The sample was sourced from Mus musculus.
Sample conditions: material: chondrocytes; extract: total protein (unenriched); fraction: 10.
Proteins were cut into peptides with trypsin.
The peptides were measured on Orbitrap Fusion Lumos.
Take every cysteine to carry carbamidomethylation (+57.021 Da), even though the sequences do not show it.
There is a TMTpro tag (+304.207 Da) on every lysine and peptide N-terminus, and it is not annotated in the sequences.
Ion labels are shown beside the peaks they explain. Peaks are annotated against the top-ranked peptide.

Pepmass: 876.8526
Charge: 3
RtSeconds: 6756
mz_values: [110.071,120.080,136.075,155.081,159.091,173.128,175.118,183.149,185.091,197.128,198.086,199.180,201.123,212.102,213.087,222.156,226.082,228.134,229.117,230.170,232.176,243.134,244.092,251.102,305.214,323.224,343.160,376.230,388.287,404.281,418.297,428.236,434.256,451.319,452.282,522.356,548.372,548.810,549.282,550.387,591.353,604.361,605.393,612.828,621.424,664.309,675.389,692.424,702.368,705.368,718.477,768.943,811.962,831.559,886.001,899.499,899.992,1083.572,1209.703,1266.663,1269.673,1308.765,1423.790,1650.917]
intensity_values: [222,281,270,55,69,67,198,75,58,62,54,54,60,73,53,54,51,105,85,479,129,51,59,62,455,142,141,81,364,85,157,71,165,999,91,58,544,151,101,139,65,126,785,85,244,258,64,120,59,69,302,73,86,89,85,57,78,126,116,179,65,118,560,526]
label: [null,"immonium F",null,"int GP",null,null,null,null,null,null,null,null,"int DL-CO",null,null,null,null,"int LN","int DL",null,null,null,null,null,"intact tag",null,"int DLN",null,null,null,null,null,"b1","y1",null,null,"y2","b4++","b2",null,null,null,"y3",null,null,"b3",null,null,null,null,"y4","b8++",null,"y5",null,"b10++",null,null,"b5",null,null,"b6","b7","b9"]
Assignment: EDDKIVDLNFLIGPK
Confidence: 99%
Calculated monoisotopic mass: 2627.5356 Da
Error: +0.1 ppm
Matched intensity: 56%
Cleavages seen: 14 of 14
From protein: General transcription and DNA repair factor IIH helicase/translocase subunit XPB (Ercc3, P49135)
Residues the ladder does not order: none